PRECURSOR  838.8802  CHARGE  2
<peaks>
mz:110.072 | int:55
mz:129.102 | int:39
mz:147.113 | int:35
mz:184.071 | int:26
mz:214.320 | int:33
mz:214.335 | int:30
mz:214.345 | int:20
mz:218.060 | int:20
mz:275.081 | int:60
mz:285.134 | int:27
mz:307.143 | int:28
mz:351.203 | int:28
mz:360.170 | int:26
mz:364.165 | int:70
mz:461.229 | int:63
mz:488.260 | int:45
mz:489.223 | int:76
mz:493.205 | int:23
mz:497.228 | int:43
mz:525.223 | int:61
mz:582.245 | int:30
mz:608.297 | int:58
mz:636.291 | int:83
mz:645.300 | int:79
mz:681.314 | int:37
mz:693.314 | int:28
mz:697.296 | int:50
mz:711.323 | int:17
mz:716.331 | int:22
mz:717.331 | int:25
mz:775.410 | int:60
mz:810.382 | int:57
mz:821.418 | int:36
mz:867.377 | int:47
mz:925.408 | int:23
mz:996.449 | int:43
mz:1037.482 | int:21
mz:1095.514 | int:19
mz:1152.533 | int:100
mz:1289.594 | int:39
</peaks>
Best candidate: GC[Carbamidomethyl]GVHGIADIGFEGC[Carbamidomethyl]K 99%
Modified residues: carbamidomethylation on C2 and carbamidomethylation on C15; Error: +0.7 ppm; Share of listed intensity explained: 36%; Backbone bonds with an ion: 11 of 15; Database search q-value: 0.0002
Annotated peaks:
- 110.072: immonium H
- 129.102: y(1)-H2O
- 147.113: y(1)
- 218.060: b(2)
- 275.081: b(3)
- 307.143: y(2)
- 364.165: y(3)
- 493.205: y(4)
- 681.314: b(7)
- 697.296: y(6)
- 810.382: y(7)
- 867.377: b(9)
- 925.408: y(8)
- 996.449: y(9)
- 1037.482: b(11)

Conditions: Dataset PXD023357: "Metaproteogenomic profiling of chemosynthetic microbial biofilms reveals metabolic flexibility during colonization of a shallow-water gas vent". Recorded for this sample: organism: microbial mat metagenome (Epsilon- and Gammaproteobacteria); material: filamentous microbial biofilm; setting: shallow-water marine gas vent, about 3 m depth; extract: total protein, Laemmli buffer and urea, in-gel trypsin digest; method: label-free nanoLC-MS/MS, C18, Q Exactive HF, data-dependent acquisition. The protein sample was treated with trypsin for digestion.